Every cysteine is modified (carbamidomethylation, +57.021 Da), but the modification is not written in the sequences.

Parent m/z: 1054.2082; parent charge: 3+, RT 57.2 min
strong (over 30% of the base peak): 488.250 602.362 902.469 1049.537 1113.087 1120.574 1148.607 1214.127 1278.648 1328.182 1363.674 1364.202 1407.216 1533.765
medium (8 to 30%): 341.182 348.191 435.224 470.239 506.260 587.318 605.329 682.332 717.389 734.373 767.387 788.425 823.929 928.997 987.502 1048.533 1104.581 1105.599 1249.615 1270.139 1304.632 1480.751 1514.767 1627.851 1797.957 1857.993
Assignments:
m/z 602.362: y5
m/z 717.389: y6
m/z 788.425: y7
m/z 902.469: y8
m/z 1049.537: y9
m/z 1120.574: y10
m/z 1249.615: y11
m/z 682.332: y12²⁺
m/z 1533.765: y14
m/z 767.387: y14²⁺
m/z 823.929: y15²⁺
m/z 928.997: y17²⁺
m/z 1113.087: y20²⁺
m/z 1148.607: y21²⁺
m/z 1214.127: y22²⁺
m/z 1278.648: y23²⁺
m/z 1328.182: y24²⁺
m/z 1407.216: y26²⁺
m/z 1480.751: y27²⁺
m/z 987.502: y27³⁺
m/z 348.191: b3
m/z 435.224: b4
m/z 506.260: b5
m/z 605.329: b6
m/z 734.373: b7
m/z 1304.632: b12
m/z 1514.767: b14
m/z 1627.851: b15
m/z 1797.957: b17
m/z 1104.581: y20-NH3²⁺
m/z 1270.139: y23-NH3²⁺
m/z 488.250: b5-H2O
m/z 587.318: b6-H2O
m/z 1048.533: prec-NH3³⁺
m/z 470.239: int(DTRP)
Shortlist: {"SLFSAVEMAPRDPILGLNEAFNADTRPTK": 0.99}
Modified residues: none; Precursor error: +0.2 ppm; Bonds covered: 19 of 28

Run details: Species of origin: Cupriavidus necator H16. Conditions of this sample: strain: H16 (DSM 428); genome: GCA_000009285.2; material: whole cells; setting: chemostat steady state; medium: minimal medium, ammonium limitation (fructose carbon source); dilution rate: 0.20 per hour. Enzymatic digestion was performed using trypsin. Fragmentation: HCD; instrument: Q Exactive HF.